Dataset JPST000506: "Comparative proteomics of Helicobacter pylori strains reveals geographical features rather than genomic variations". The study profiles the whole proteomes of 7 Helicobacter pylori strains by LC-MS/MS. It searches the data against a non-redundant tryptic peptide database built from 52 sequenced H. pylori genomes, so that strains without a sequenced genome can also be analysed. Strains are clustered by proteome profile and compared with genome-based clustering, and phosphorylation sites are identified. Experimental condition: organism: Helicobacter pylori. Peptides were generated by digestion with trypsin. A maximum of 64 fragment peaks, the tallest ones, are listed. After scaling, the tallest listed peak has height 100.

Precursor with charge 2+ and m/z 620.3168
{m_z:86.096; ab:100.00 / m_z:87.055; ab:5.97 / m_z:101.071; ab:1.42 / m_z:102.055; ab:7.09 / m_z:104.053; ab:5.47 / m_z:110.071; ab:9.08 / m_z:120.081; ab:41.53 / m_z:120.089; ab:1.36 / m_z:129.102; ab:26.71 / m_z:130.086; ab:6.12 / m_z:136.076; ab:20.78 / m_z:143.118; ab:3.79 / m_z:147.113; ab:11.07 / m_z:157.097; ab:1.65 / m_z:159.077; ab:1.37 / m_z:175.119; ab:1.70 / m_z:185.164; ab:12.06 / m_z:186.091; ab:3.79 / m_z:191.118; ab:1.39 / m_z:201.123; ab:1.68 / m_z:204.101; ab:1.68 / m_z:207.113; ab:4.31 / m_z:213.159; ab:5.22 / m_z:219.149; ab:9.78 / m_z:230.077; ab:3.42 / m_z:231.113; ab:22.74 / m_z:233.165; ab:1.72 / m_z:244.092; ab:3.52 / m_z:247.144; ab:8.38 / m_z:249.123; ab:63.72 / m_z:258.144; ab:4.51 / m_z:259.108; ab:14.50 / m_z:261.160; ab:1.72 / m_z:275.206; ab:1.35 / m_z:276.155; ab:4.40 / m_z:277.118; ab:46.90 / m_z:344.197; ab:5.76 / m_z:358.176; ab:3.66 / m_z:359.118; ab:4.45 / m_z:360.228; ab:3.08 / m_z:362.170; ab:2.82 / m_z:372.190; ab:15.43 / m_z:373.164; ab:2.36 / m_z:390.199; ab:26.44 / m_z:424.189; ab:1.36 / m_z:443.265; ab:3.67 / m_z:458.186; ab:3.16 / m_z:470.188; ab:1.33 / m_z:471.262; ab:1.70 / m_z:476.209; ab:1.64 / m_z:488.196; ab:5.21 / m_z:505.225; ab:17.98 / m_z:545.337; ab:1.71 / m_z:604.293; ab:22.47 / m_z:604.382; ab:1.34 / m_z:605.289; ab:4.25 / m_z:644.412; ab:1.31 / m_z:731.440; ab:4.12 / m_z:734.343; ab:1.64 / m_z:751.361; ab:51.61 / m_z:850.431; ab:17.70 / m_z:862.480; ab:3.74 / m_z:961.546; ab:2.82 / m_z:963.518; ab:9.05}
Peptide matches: {"EFLVFVDNEK": 0.99}
Modifications: none | Monoisotopic mass: 1238.6183 Da | Error: +0.6 ppm | Explained intensity: 82% | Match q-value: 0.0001 | From protein: Flavin-dependent thymidylate synthase (thyX, O26061) | Species: Helicobacter pylori | Neutral mass: 1238.619 Da
Fragment matches:
{m_z:86.096; ab:100.00; annotation:imm L/I / m_z:87.055; ab:5.97; annotation:imm N / m_z:101.071; ab:1.42; annotation:? / m_z:102.055; ab:7.09; annotation:a1 / m_z:104.053; ab:5.47; annotation:? / m_z:110.071; ab:9.08; annotation:? / m_z:120.081; ab:41.53; annotation:imm F / m_z:120.089; ab:1.36; annotation:? / m_z:129.102; ab:26.71; annotation:y1-18 / m_z:130.086; ab:6.12; annotation:y1-17 / m_z:136.076; ab:20.78; annotation:? / m_z:143.118; ab:3.79; annotation:? / m_z:147.113; ab:11.07; annotation:y1 / m_z:157.097; ab:1.65; annotation:? / m_z:159.077; ab:1.37; annotation:? / m_z:175.119; ab:1.70; annotation:? / m_z:185.164; ab:12.06; annotation:int LV-28 / m_z:186.091; ab:3.79; annotation:? / m_z:191.118; ab:1.39; annotation:? / m_z:201.123; ab:1.68; annotation:? / m_z:204.101; ab:1.68; annotation:? / m_z:207.113; ab:4.31; annotation:? / m_z:213.159; ab:5.22; annotation:int LV / m_z:219.149; ab:9.78; annotation:int VF-28 / m_z:230.077; ab:3.42; annotation:int DN / m_z:231.113; ab:22.74; annotation:? / m_z:233.165; ab:1.72; annotation:int FL-28 / m_z:244.092; ab:3.52; annotation:int NE / m_z:247.144; ab:8.38; annotation:int VF / m_z:249.123; ab:63.72; annotation:a2 / m_z:258.144; ab:4.51; annotation:y2-18 / m_z:259.108; ab:14.50; annotation:b2-18 / m_z:261.160; ab:1.72; annotation:int FL / m_z:275.206; ab:1.35; annotation:? / m_z:276.155; ab:4.40; annotation:y2 / m_z:277.118; ab:46.90; annotation:b2 / m_z:344.197; ab:5.76; annotation:? / m_z:358.176; ab:3.66; annotation:? / m_z:359.118; ab:4.45; annotation:int DNE / m_z:360.228; ab:3.08; annotation:int FLV / m_z:362.170; ab:2.82; annotation:int FVD / m_z:372.190; ab:15.43; annotation:b3-18 / m_z:373.164; ab:2.36; annotation:? / m_z:390.199; ab:26.44; annotation:b3 / m_z:424.189; ab:1.36; annotation:? / m_z:443.265; ab:3.67; annotation:? / m_z:458.186; ab:3.16; annotation:int VDNE / m_z:470.188; ab:1.33; annotation:? / m_z:471.262; ab:1.70; annotation:b4-18 / m_z:476.209; ab:1.64; annotation:? / m_z:488.196; ab:5.21; annotation:y4-17 / m_z:505.225; ab:17.98; annotation:y4 / m_z:545.337; ab:1.71; annotation:? / m_z:604.293; ab:22.47; annotation:y5 / m_z:604.382; ab:1.34; annotation:? / m_z:605.289; ab:4.25; annotation:? / m_z:644.412; ab:1.31; annotation:? / m_z:731.440; ab:4.12; annotation:? / m_z:734.343; ab:1.64; annotation:? / m_z:751.361; ab:51.61; annotation:y6 / m_z:850.431; ab:17.70; annotation:b7 / m_z:862.480; ab:3.74; annotation:? / m_z:961.546; ab:2.82; annotation:? / m_z:963.518; ab:9.05; annotation:y8}